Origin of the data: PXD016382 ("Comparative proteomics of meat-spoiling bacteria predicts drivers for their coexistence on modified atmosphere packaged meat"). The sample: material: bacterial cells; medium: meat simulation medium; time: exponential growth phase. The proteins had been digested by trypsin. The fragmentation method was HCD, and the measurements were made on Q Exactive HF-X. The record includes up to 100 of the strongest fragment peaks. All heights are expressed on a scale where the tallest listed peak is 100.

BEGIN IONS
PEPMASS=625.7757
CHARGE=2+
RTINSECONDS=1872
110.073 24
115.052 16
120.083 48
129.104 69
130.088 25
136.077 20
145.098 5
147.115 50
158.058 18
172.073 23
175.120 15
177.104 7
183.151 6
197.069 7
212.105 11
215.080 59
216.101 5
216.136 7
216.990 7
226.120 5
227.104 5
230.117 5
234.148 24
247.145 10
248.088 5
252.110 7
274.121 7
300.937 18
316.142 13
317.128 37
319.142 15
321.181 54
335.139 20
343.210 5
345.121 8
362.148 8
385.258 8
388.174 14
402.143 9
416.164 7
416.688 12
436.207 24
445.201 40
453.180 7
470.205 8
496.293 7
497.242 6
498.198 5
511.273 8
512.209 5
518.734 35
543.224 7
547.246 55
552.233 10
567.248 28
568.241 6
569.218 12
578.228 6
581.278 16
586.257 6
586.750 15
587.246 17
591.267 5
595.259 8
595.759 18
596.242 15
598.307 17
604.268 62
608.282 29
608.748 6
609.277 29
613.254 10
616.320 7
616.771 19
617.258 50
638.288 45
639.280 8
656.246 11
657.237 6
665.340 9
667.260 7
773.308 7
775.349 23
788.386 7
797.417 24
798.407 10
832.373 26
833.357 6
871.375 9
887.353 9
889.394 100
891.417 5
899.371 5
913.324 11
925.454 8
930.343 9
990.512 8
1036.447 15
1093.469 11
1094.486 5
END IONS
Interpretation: [+43.0058]-NGFGGHAMDSSK
Certainty: 0.85
Formula: C50H75N17O19S
Matched intensity: 58%
Cleavages seen: 11 of 11
Taxon: Leuconostoc gelidum
Neutral mass: 1249.537 Da
Peak identities: 147.115 is y1; 234.148 is y2; 321.181 is y3; 436.207 is y4; 567.248 is y5; 638.288 is y6; 775.349 is y7; 388.174 is y7^2; 832.373 is y8; 416.688 is y8^2; 889.394 is y9; 445.201 is y9^2; 1036.447 is y10; 518.734 is y10^2; 1093.469 is y11; 547.246 is y11^2; 158.058 is b1; 215.080 is b2; 362.148 is b3; 613.254 is b6; 129.104 is y1-18; 130.088 is y1-17; 216.136 is y2-18; 871.375 is y9-18; 197.069 is b2-18; 345.121 is b3-17; 402.143 is b4-17; 667.260 is b7-17; 913.324 is b9-17; 616.771 is p-18^2; 617.258 is p-17^2; 115.052 is int GG; 252.110 is int GGH; 319.142 is int GFGG; 110.073 is Imm-H; 120.083 is Imm-F